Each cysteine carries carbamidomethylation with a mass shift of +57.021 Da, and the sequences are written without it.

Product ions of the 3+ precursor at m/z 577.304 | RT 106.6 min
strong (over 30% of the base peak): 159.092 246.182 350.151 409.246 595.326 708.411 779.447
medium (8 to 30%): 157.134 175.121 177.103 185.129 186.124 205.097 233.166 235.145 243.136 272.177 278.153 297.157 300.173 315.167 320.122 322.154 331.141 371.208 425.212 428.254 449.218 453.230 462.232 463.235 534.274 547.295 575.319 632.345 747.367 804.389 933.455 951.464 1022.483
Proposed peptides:
1. GKELFGDGFAIWYVK: 99%
PTMs: none
Monoisotopic mass: 1728.8875 Da
Explained intensity: 88%
Cleavages seen: 12 of 14
Species: Bombyx mori
Order taken from the database: G1-K2, V14-K15
Peaks accounted for:
ion	m/z
internal-AI-CO	157.13
immonium W	159.09
internal-FG-CO	177.10
internal-AI	185.13
b2	186.12
internal-FG	205.10
internal-EL	243.14
y2	246.18
internal-IW-CO	272.18
b3-H2O	297.16
internal-IW	300.17
b3	315.17
internal-FGD	320.12
internal-WY-CO	322.15
internal-WY	350.15
internal-AIW	371.21
y3	409.25
b4	428.25
internal-WYV	449.22
internal-IWY	463.24
internal-AIWY	534.27
b5	575.32
y4	595.33
b6	632.35
y5	708.41
b7	747.37
y6	779.45
b8	804.39
b9-H2O	933.46
b9	951.46

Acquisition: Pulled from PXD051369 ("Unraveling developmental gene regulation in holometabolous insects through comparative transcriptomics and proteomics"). Species sampled: Bombyx mori. Sample details: material: whole animal; time: pupa, day 3 post-pupation; stage: pupa. Protease: trypsin. MS/MS on Orbitrap Exploris 480, fragmentation by HCD.